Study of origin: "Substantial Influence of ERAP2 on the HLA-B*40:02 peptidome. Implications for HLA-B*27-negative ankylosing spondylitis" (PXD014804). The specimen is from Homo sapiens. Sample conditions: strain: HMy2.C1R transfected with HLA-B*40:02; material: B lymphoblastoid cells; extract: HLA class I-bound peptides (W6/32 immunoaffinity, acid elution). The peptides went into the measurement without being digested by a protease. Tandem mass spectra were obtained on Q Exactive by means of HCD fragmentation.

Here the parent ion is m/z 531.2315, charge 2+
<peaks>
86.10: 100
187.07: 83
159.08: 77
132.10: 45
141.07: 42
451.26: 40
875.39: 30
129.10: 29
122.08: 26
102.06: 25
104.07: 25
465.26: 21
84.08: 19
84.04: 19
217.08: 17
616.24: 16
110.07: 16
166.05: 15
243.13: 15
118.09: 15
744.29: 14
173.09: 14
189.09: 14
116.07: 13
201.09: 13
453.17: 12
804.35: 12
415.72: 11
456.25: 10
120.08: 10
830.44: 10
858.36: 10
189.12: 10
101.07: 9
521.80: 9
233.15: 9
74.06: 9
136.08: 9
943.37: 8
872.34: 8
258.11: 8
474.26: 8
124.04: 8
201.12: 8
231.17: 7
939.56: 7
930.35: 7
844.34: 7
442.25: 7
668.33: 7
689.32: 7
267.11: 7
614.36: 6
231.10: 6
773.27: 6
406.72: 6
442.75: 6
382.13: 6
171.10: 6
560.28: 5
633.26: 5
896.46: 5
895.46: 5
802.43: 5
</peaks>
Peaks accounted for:
ion	m/z
y1+	132.10
y4+	560.28
y5+	689.32
y6+	804.35
y7+	875.39
b2+	187.07
b3+	258.11
b8+	930.35
y2-NH3+	243.13
y7-NH3+	858.36
a2+	159.08
int EA-CO	173.09
int EA	201.09
int EH	267.11
int DEH	382.13
int ADEH	453.17
E-H2O immonium	84.04
L/I immonium	86.10
Q immonium	101.07
E immonium	102.06
H immonium	110.07
Y immonium	136.08
Peptide: GEADEHYQL
Posterior probability: 99%
Lower-ranked matches: none in contention
Modifications: none
Chemical formula: C45H64N12O18
Monoisotopic mass: 1060.4462 Da
Intensity explained: 51%
Bonds covered: 5 of 8
From protein: Histone-lysine N-methyltransferase 2A (KMT2A, Q03164)
Location: 3444-3452
Precursor neutral mass: 1060.448 Da